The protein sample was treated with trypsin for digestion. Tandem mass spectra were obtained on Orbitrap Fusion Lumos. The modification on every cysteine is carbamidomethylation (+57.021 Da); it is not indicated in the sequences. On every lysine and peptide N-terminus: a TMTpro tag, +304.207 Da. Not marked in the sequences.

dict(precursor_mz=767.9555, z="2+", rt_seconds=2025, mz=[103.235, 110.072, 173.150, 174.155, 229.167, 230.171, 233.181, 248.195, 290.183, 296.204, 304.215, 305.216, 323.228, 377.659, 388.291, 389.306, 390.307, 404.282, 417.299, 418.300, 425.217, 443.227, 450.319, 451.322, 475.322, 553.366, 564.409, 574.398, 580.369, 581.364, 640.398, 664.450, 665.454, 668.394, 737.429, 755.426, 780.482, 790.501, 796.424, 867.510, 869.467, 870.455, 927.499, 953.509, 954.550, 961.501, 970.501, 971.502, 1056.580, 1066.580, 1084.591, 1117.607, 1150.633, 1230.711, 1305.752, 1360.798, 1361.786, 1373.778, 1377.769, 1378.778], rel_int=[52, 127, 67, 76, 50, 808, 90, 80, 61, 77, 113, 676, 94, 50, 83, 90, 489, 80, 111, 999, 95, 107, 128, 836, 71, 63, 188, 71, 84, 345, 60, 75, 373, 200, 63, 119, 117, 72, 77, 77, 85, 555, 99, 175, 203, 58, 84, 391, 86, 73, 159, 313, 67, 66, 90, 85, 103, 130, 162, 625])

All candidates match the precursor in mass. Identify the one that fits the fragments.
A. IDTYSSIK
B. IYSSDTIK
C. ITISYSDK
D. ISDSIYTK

Answer B: IYSSDTIK. b and y ions matched in the spectrum: 6 for A, 14 for B, 4 for C and 4 for D.

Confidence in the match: confident
Peaks accounted for: 418.300: b1, 451.322: y1, 305.216: tag ion, 870.455: b5, 390.307: a1, 971.502: b6, 665.454: y3, 581.364: b2, 1117.607: y7, 954.550: y6, 668.394: b3, 564.409: y2, 1084.591: b7, 755.426: b4, 780.482: y4, 867.510: y5, 1066.580: b7-H2O, 553.366: a2, 640.398: a3